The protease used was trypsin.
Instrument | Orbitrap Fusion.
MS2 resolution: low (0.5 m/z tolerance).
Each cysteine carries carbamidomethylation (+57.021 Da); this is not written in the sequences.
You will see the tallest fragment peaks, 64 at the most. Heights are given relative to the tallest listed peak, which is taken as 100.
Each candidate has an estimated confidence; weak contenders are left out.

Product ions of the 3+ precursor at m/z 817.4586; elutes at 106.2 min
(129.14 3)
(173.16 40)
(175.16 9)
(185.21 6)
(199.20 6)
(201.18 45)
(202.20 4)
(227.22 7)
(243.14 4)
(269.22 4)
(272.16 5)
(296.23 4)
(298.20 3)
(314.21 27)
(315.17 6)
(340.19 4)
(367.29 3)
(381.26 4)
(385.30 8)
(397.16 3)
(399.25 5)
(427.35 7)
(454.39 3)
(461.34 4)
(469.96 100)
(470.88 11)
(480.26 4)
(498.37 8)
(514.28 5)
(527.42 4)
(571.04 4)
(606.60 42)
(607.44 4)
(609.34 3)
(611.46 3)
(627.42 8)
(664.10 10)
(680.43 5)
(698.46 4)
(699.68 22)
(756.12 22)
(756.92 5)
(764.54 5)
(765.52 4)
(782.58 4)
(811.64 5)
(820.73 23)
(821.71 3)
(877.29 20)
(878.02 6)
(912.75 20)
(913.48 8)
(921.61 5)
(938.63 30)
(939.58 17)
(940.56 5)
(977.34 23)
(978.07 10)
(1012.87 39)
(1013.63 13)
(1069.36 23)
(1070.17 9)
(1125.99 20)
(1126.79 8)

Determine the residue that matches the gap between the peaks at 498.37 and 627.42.
The two peaks differ by 129.05; this matches glutamate (E), residue mass 129.04.

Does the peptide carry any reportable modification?
No modifications to list.

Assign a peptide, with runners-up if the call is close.
* TVLLAEALELADASDPAAAALLRR, probability 0.99

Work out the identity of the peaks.
175.16 [y1+], 938.63 [y9+], 469.96 [y9++], 606.60 [y12++], 664.10 [y13++], 756.12 [y15++], 820.73 [y16++], 877.29 [y17++], 912.75 [y18++], 977.34 [y19++], 1012.87 [y20++], 1069.36 [y21++], 1125.99 [y22++], 201.18 [b2+], 314.21 [b3+], 498.37 [b5+], 627.42 [b6+], 698.46 [b7+], 921.61 [y9-NH3+], 296.23 [b3-H2O+], 480.26 [b5-H2O+], 680.43 [b7-H2O+], 173.16 [a2+], 699.68 [y14++ or b14++], 939.58 [y9+ M+1]